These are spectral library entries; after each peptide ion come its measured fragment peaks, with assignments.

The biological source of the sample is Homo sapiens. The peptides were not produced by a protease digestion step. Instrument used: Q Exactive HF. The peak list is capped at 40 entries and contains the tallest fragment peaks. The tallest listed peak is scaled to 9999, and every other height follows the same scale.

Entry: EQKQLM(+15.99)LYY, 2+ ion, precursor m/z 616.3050
(86.10 : 3120) (Imm-L/I)
(91.05 : 269)
(101.07 : 261) (Imm-Q)
(102.05 : 502) (a(1))
(119.05 : 301)
(129.07 : 570)
(129.10 : 805)
(136.07 : 9999) (Imm-Y)
(147.08 : 246)
(165.05 : 922)
(182.08 : 1857) (y(1))
(233.13 : 329) (internal LM(+15.99)-CO)
(240.10 : 718) (b(2)-H2O)
(249.16 : 905) (internal LY-CO)
(258.11 : 331) (b(2))
(261.12 : 426) (internal LM(+15.99))
(277.15 : 361) (internal LY)
(328.12 : 203)
(338.18 : 395)
(345.14 : 1323) (y(2))
(346.69 : 312)
(355.69 : 193)
(372.16 : 386)
(378.69 : 895) (b(6)-H2O++)
(387.69 : 285) (b(6)++)
(389.23 : 276)
(453.28 : 265)
(470.76 : 189)
(496.25 : 346) (b(4)-H2O)
(517.28 : 245) (internal KQLM(+15.99))
(592.30 : 198)
(609.33 : 912) (b(5)-H2O)
(630.36 : 592)
(692.37 : 578)
(756.37 : 730) (b(6)-H2O)
(774.38 : 315) (b(6))
(805.45 : 400)
(841.45 : 226)
(869.45 : 511) (b(7)-H2O)
(887.47 : 221)
Confidence in the match: 99%

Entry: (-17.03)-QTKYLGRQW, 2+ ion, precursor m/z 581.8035
(84.04 : 1213) (a(1))
(84.08 : 2861) (Imm-K-NH3)
(86.10 : 5385) (Imm-L/I)
(91.06 : 1000)
(101.07 : 1323) (Imm-Q)
(102.06 : 1174)
(110.07 : 605)
(120.08 : 3227)
(129.10 : 9999)
(131.08 : 569)
(136.08 : 4226) (Imm-Y)
(159.08 : 577)
(159.09 : 955) (Imm-W)
(165.05 : 497)
(166.09 : 1095)
(167.05 : 1047)
(182.08 : 984)
(188.07 : 1360)
(192.06 : 556)
(205.10 : 726) (y(1))
(276.13 : 578)
(277.12 : 636)
(341.18 : 529) (b(3))
(476.25 : 1010) (a(4))
(477.00 : 656)
(486.23 : 1175) (b(4)-H2O)
(489.26 : 473)
(504.24 : 2049) (b(4))
(546.28 : 4284) (y(4))
(559.29 : 471)
(589.33 : 474) (a(5))
(617.32 : 505) (b(5))
(636.33 : 537)
(637.31 : 565)
(659.36 : 4650) (y(5))
(765.36 : 695)
(766.36 : 830)
(810.39 : 468)
(822.42 : 2724) (y(6))
(867.40 : 472)
Confidence in the match: 99%